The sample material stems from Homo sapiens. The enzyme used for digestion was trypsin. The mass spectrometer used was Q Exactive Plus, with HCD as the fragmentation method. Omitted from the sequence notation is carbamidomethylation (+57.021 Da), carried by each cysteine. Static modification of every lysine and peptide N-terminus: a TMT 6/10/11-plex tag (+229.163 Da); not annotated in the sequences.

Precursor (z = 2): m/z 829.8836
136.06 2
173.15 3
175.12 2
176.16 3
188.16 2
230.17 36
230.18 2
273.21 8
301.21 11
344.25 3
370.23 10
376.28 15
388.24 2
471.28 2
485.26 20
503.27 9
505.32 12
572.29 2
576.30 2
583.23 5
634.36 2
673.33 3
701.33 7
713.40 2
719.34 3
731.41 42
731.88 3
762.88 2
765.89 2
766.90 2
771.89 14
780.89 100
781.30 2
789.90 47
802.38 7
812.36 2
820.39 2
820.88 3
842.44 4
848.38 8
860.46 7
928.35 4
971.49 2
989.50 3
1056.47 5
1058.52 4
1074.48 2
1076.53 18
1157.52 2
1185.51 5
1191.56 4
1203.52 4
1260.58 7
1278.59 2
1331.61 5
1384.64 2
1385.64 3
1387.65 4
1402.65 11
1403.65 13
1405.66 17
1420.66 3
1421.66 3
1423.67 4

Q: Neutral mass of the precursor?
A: Computed: 1657.753 Da. Method: (m/z − 1.00728) × 2.

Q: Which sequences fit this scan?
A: AS(ph)DSEEPEEK - 0.99

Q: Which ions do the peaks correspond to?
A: {"230.17": "whole tag", "273.21": "a1", "301.21": "b1", "370.23": "b2-H3PO4", "376.28": "y1", "485.26": "b3-H3PO4", "505.32": "y2", "572.29": "b4-H3PO4", "583.23": "b3", "634.36": "y3", "701.33": "b5-H3PO4", "713.40": "y4-H2O", "731.41": "y4", "780.89": "prec-H3PO4 2+", "781.30": "b5-H2O", "820.88": "prec-H2O 2+", "842.44": "y5-H2O", "860.46": "y5", "928.35": "b6", "971.49": "y6-H2O", "989.50": "y6", "1056.47": "b8-H3PO4", "1058.52": "y7-H2O", "1076.53": "y7", "1185.51": "b9-H3PO4", "1191.56": "y8", "1260.58": "y9-H3PO4"}

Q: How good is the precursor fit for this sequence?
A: Compared with the calculated m/z (829.8818), the error amounts to +2.2 ppm.

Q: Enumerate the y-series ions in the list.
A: y1, y2, y3, y4, y5, y6, y7 and y8.

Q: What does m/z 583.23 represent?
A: What appears at m/z 583.23 is b3, namely the first 3 residues (ASD), charge 1+.

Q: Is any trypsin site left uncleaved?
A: None were missed.